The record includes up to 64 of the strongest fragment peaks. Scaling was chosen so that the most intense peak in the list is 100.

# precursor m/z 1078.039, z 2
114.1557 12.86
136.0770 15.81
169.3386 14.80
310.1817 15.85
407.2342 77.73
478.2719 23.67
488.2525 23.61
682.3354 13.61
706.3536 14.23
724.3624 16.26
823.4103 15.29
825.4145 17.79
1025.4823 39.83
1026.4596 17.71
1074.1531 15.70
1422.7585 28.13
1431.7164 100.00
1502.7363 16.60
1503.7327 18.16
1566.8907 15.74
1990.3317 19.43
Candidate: AGLYTFAPYKEYAAMAPYK (confidence 0.90)
Modified residues: none; Molecular formula: C104H147N21O27S; Calculated mass: 2154.0496 Da; Intensity explained: 59%; Backbone bonds with an ion: 5 of 18; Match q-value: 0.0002; From protein: OmpA-like domain-containing protein (C3Y92_01590, A0A4V0YQE3); Observed mass: 2154.063 Da; Stretches of unproven order: A1-T5, F6-A7, P8-M15, Y18-K19
Identified fragments:
- 1431.7164: y(12)
- 407.2342: y(3)
- 1025.4823: y(9)-H2O
- 478.2719: y(4)
- 488.2525: b(5)-H2O
- 825.4145: y(14)++
- 310.1817: y(2)
- 136.0770: imm(Y)

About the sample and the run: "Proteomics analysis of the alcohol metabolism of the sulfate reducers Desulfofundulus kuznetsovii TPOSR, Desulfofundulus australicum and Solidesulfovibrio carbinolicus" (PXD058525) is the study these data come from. Label-free proteomics of sulfate-reducing bacteria grown on different alcohols as electron donors, with lactate as a non-alcohol control, to identify the alcohol dehydrogenases and aldehyde oxidoreductases used. Desulfofundulus kuznetsovii TPOSR was grown on methanol, ethanol, propanediols, butanol, pentanol and heptanol, with and without cobalt and vitamin B12. Desulfofundulus australicum and Solidesulfovibrio carbinolicus were grown on methanol, ethanol and lactate, in biological triplicates. Proteolysis: trypsin. Data were collected with HCD fragmentation on Orbitrap Exploris 480.